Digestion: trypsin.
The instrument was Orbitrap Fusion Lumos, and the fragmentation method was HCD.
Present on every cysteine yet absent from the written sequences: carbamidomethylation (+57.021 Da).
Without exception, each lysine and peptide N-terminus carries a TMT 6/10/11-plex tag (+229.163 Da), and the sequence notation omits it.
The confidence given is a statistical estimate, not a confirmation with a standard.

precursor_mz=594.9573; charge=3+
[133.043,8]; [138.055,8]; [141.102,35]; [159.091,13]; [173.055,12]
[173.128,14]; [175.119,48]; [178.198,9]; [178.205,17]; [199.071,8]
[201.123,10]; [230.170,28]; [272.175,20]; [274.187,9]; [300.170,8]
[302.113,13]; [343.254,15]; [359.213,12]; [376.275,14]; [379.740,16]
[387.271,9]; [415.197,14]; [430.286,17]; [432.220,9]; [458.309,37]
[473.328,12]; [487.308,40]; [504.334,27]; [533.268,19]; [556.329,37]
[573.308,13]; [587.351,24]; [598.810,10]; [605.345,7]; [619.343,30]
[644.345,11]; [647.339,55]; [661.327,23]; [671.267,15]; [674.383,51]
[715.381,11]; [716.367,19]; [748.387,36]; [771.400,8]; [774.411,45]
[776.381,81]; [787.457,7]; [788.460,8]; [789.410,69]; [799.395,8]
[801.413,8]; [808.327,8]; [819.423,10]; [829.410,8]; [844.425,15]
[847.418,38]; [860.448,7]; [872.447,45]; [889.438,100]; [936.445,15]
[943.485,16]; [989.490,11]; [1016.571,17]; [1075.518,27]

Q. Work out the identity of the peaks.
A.
175.119  y1
274.187  y2
387.271  y3
458.309  y4
587.351  y5
674.383  y6
789.410  y7
936.445  y8
343.254  b1
430.286  b2
487.308  b3
647.339  b4
776.381  b5
847.418  b6
771.400  y7-H2O
872.447  y8-CH4SO
943.485  y9-CH4SO
829.410  b6-H2O
619.343  a4
748.387  a5
819.423  a6
133.043  immonium C(cam)
230.170  intact tag

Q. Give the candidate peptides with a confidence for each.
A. LSGCEAM(ox)DSEALVR
Confidence: 0.99
Could also be: none found